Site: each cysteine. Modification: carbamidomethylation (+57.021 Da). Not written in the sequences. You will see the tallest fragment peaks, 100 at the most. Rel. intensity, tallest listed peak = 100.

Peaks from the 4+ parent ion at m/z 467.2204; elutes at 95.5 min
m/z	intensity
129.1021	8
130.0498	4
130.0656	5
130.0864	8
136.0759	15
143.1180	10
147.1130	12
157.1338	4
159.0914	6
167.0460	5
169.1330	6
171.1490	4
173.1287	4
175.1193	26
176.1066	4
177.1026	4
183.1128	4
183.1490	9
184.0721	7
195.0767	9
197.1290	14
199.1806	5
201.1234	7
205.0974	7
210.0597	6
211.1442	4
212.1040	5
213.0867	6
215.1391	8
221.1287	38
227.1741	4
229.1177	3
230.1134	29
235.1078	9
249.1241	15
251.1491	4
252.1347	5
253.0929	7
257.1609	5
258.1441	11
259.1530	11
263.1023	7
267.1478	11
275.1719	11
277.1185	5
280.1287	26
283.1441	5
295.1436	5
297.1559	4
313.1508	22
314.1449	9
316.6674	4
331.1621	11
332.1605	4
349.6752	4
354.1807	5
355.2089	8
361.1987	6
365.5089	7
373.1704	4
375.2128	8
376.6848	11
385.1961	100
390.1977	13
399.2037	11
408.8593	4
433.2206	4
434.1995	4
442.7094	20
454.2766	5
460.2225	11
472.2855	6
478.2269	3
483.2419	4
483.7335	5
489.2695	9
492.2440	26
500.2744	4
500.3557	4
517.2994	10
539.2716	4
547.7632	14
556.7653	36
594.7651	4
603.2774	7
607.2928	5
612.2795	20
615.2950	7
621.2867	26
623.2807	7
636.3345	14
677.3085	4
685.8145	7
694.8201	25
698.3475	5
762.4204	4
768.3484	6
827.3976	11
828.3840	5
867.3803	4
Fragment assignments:
175.1193 → y1
361.1987 → y2
517.2994 → y3
259.1530 → y3^2
316.6674 → y4^2
385.1961 → y5^2
442.7094 → y6^2
492.2440 → y7^2
556.7653 → y8^2
621.2867 → y9^2
694.8201 → y10^2
768.3484 → y11^2
230.1134 → b2
331.1621 → b3
478.2269 → b4
500.2744 → y3-17
615.2950 → y4-17
376.6848 → y5-17^2
867.3803 → y6-17
434.1995 → y6-17^2
483.2419 → y7-18^2
483.7335 → y7-17^2
547.7632 → y8-18^2
612.2795 → y9-18^2
685.8145 → y10-18^2
212.1040 → b2-18
213.0867 → b2-17
313.1508 → b3-18
460.2225 → b4-18
607.2928 → b5-18
201.1234 → int. EV-28
221.1287 → int. TF-28
229.1177 → int. EV
249.1241 → int. TF
253.0929 → int. DH
267.1478 → int. FF-28
277.1185 → int. FE
295.1436 → int. FF
159.0914 → W immonium
Best hit: TQTFFEEVDHDRWR
P(correct): 99%
Formula: C83H116N24O26; Calculated monoisotopic mass: 1864.8493 Da; Precursor error: +1.7 ppm; Share of listed intensity explained: 57%; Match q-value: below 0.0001; From protein: V-type proton ATPase 116 kDa subunit a 1 (unc-32, P30628); Protein positions: 147-160; Order taken from the database: T1-Q2

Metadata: Species in the dataset: Caenorhabditis elegans and Homo sapiens. Protease for the digest: trypsin. The mass spectrometer used was Q Exactive HF, with HCD as the fragmentation method.